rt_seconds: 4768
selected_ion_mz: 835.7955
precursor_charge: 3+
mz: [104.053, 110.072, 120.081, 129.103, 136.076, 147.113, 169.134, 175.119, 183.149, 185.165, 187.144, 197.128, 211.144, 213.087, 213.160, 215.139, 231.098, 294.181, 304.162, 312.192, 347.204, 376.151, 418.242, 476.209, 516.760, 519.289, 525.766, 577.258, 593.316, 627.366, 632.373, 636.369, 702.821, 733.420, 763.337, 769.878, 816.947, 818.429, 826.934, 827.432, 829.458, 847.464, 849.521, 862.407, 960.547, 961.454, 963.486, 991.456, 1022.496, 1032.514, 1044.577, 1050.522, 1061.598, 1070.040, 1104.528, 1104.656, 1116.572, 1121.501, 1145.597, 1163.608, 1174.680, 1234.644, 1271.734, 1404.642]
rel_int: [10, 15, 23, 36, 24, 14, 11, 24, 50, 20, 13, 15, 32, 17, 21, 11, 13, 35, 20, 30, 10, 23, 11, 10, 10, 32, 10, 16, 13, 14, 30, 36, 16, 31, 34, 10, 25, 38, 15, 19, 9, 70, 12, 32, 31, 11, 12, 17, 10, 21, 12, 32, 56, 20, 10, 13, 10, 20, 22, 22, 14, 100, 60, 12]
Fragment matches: imm(H) 110.072, y1+ 175.119, PI-CO internal 183.149, a2+ 185.165, IT-CO internal 187.144, IT-H2O internal 197.128, PI internal 211.144, b2+ 213.160, IT internal 215.139, PIT-H2O internal 294.181, PIT internal 312.192, y3+ 347.204, y4+ 418.242, b10-H2O++ 516.760, y5+ 519.289, b10++ 525.766, y12-H2O++ 627.366, y6+ 632.373, y12++ 636.369, y7+ 733.420, y16++ 829.458, y8+ 847.464, y9+ 960.547, b9+ 963.486, b10-H2O+ 1032.514, b20++ 1044.577, b10+ 1050.522, y10+ 1061.598, b11-H2O+ 1145.597, b11+ 1163.608, y11+ 1174.680, b12+ 1234.644, y12+ 1271.734
Top hit: LVIAEHANDSLAPITLNTITAATR
Probability: 99%
Not ruled out: none
PTMs: none | Formula: C109H185N31O36 | Calculated mass: 2504.3599 Da | Explained intensity: 62% | Taxon: Homo sapiens | Observed mass: 2504.365 Da | Stretches of unproven order: L1-V2, I3-N8, A22-T23

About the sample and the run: This one is from Homo sapiens. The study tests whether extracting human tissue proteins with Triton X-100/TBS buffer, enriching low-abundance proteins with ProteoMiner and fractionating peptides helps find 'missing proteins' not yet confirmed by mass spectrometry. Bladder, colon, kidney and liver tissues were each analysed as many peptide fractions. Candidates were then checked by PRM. Spectra were acquired by HCD fragmentation.